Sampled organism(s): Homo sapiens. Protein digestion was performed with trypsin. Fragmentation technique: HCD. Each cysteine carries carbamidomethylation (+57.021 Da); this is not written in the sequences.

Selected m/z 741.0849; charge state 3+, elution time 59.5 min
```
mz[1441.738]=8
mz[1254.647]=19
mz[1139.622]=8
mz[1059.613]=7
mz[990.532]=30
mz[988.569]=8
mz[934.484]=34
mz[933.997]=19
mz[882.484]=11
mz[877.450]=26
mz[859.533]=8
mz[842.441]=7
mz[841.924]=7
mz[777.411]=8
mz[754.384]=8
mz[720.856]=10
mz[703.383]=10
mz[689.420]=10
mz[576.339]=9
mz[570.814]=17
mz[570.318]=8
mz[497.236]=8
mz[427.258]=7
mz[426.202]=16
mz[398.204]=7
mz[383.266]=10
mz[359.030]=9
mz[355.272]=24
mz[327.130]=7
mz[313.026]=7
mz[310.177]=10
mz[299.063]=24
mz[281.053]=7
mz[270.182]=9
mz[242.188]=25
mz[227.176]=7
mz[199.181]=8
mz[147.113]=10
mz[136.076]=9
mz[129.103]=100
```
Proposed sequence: LKLIAELWDSGIKAEMLYK - 0.99
Chemical formula: C104H169N23O28S | Calculated mass: 2220.2228 Da | Cleavages seen: 12 of 18 | Source protein: Histidine--tRNA ligase, mitochondrial (HARS2, P49590) | Position in protein: 426-444 | Protein's organism: Homo sapiens | Residues the ladder does not order: L1-K2, S10-I12, A14-L17
Assignments:
- 147.113: y1
- 310.177: y2
- 754.384: y6
- 882.484: y7
- 1139.622: y10
- 570.318: y10++
- 1254.647: y11
- 720.856: y12++
- 777.411: y13++
- 841.924: y14++
- 877.450: y15++
- 933.997: y16++
- 990.532: y17++
- 242.188: b2
- 355.272: b3
- 129.103: y1-H2O
- 576.339: b10-H2O++
- 199.181: internal-LI-CO
- 227.176: internal-LI
- 427.258: internal-LIAE
- 136.076: Y immonium